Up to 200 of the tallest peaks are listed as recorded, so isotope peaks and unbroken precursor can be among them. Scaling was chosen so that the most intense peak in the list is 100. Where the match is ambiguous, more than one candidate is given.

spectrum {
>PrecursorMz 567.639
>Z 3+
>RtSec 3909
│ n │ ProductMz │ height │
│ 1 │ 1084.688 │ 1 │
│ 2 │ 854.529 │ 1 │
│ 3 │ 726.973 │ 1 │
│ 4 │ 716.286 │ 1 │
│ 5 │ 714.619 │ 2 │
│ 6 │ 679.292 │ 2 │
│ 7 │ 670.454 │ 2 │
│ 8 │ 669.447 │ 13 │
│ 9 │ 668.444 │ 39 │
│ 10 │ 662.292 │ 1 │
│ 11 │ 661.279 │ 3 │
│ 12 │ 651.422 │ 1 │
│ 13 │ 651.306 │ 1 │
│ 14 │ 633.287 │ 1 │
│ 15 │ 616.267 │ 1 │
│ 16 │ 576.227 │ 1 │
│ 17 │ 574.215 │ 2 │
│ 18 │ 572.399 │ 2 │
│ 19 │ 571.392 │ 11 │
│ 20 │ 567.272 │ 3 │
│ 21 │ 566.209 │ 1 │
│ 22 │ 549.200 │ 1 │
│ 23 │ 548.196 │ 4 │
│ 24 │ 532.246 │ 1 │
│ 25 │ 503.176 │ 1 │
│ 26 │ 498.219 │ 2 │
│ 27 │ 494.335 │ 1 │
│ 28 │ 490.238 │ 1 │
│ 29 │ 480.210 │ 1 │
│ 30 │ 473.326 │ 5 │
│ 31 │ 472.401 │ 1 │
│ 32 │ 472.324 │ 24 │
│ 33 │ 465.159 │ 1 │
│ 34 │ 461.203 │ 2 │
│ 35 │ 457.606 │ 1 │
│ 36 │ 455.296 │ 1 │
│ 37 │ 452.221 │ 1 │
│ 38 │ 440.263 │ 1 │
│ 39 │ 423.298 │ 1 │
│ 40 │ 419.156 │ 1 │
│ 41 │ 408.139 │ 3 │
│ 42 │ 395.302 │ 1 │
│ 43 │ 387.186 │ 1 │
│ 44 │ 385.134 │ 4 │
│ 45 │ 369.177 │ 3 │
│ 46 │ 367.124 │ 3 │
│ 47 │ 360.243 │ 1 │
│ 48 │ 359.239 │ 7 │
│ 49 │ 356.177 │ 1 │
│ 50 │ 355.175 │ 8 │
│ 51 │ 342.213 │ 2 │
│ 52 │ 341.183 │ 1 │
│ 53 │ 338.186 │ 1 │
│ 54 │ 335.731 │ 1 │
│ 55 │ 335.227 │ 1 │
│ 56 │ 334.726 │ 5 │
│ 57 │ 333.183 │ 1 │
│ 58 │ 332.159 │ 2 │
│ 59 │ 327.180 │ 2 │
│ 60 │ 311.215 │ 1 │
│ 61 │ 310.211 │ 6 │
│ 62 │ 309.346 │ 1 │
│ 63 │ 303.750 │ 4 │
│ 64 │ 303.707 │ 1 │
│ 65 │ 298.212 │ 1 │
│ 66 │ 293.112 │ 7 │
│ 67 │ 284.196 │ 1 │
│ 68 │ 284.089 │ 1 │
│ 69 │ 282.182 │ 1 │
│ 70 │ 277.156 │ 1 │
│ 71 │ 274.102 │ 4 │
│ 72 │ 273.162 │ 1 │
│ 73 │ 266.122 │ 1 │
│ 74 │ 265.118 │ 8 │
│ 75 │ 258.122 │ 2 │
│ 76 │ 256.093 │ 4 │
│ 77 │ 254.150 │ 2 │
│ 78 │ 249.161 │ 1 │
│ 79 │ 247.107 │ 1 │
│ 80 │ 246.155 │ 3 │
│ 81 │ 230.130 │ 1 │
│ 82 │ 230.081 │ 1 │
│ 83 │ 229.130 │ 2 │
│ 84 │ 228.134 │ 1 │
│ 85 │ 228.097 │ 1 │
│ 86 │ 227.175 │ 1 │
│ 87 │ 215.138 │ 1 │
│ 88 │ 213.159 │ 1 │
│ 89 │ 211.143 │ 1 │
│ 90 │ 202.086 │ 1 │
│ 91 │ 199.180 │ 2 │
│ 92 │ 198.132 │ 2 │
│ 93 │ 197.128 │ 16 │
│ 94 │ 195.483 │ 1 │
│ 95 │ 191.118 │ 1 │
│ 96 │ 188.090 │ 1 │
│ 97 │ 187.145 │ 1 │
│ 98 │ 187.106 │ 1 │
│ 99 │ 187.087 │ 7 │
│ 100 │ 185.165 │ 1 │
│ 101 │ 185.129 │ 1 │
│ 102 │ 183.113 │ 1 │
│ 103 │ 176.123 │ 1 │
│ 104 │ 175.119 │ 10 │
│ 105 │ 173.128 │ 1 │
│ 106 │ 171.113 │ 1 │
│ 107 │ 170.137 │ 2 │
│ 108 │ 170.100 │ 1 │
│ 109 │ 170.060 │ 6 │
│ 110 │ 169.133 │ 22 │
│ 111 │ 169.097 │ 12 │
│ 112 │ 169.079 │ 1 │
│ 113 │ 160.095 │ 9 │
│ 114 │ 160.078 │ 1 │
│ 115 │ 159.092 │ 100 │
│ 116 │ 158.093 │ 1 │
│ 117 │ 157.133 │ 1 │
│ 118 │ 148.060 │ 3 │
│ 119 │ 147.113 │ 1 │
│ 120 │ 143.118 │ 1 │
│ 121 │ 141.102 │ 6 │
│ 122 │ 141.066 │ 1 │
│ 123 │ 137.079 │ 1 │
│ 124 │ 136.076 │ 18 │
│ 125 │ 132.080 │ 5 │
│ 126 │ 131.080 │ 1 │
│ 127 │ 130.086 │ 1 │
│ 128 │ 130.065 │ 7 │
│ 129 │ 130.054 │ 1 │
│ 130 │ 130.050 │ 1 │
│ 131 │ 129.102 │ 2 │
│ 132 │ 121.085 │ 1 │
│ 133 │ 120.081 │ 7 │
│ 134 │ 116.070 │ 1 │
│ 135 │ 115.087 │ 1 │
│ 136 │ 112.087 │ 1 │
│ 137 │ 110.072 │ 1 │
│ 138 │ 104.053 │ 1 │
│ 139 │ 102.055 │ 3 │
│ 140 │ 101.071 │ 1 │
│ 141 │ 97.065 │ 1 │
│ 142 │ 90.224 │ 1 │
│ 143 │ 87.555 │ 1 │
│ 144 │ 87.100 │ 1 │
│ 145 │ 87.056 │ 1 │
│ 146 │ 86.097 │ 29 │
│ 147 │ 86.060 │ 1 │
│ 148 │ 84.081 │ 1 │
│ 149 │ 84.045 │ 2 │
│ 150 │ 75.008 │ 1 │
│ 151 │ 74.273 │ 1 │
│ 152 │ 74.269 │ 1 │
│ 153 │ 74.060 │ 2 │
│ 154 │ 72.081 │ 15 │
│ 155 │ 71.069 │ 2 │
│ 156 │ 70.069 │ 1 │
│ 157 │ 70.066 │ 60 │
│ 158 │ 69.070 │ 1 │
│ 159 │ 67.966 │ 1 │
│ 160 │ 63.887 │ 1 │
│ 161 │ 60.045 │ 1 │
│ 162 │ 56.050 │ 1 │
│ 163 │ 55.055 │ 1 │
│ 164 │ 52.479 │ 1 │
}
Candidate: YEDGTIPAWPVIIAR (almost certain)
Chemical formula: C80H121N19O22 | Calculated monoisotopic mass: 1699.8934 Da | Protein's organism: Fructobacillus tropaeoli | Order not shown by the fragments: Y1-E2, T5-I6, P7-A8
What each peak is:
P immonium: 70.066
P immonium M+1: 71.069
V immonium: 72.081
T immonium: 74.060
E-H2O immonium: 84.045
L/I immonium: 86.097
L/I immonium M+1: 87.100
E immonium: 102.055
R-NH3 immonium: 112.087
Y immonium: 136.076
Y immonium M+1: 137.079
PA-CO internal: 141.102
IA-CO internal: 157.133
y1-NH3: 158.093
W immonium: 159.092
W immonium M+1: 160.095
PA internal: 169.097
PV-CO internal: 169.133
PA internal M+1: 170.100
PV-CO internal M+1: 170.137
y1: 175.119
y1 M+1: 176.123
IA internal: 185.129
VI-CO internal: 185.165
TI-CO internal: 187.145
PV internal: 197.128
PV internal M+1: 198.132
II-CO internal: 199.180
IP internal: 211.143
VI internal: 213.159
TI internal: 215.138
II internal: 227.175
y2-NH3: 229.130
AW-CO internal: 230.130
y2: 246.155
DGT-H2O internal: 256.093
AW internal: 258.122
a2: 265.118
a2 M+1: 266.122
DGT internal: 274.102
IPA internal: 282.182
b2: 293.112
IIA internal: 298.212
PVI internal: 310.211
PVI internal M+1: 311.215
y6²⁺: 334.726
y6²⁺ M+1: 335.227
y6²⁺ M+2: 335.731
y3-NH3: 342.213
PAW internal: 355.175
PAW internal M+1: 356.177
y3: 359.239
y3 M+1: 360.243
DGTI internal: 387.186
b3: 408.139
PVII internal: 423.298
y4-NH3: 455.296
b4: 465.159
y4: 472.324
y4 M+1: 473.326
PVIIA internal: 494.335
b5-H2O: 548.196
b5-H2O M+1: 549.200
y5: 571.392
y5 M+1: 572.399
y6-NH3: 651.422
b6-H2O: 661.279
y6: 668.444
y6 M+1: 669.447
y6 M+2: 670.454
b6: 679.292
y7: 854.529

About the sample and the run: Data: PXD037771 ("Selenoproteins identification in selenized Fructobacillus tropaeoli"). Organism: Fructobacillus tropaeoli. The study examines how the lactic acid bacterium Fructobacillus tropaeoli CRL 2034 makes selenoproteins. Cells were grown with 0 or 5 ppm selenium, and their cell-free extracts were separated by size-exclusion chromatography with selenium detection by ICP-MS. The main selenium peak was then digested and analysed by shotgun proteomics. Sample details: strain: CRL 2034; material: cell-free extract; medium: MRSf; time: 24 h growth; extract: size-exclusion chromatography selenium peak fraction, trypsin digest. Enzyme used for proteolysis: trypsin. The instrument in this experiment was Q Exactive HF; ions were fragmented by HCD.